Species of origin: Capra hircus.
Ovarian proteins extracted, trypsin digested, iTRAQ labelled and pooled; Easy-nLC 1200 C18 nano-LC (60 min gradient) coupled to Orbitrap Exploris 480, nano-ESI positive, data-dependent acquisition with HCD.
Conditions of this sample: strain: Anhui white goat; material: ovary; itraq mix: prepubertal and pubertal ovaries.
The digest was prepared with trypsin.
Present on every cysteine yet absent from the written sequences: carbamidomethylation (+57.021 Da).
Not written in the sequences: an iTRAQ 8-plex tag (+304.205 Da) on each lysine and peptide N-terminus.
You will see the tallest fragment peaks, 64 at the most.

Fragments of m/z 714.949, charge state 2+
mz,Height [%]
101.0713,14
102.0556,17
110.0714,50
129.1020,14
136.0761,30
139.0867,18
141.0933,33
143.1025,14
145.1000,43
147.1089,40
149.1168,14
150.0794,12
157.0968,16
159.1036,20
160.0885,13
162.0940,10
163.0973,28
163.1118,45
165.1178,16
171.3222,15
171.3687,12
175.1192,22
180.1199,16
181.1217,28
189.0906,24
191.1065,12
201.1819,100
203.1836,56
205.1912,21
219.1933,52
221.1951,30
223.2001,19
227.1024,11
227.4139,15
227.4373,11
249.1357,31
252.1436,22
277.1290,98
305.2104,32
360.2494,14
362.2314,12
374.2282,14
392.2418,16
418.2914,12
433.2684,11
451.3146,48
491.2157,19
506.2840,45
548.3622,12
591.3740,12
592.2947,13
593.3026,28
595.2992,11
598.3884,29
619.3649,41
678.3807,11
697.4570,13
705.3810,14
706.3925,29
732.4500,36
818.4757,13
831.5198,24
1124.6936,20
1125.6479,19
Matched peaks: 451.31 (y1), 506.28 (b2), 619.36 (b3), 732.45 (b4), 305.21 (whole tag), 598.39 (y2), 831.52 (b5), 392.24 (b1), 697.46 (y3), 591.37 (a3)
Possible sequences:
#1 SNILVFK: 0.99
Theoretical neutral mass: 1427.8962 Da
Share of listed intensity explained: 19%
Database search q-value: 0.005
Neutral mass: 1427.883 Da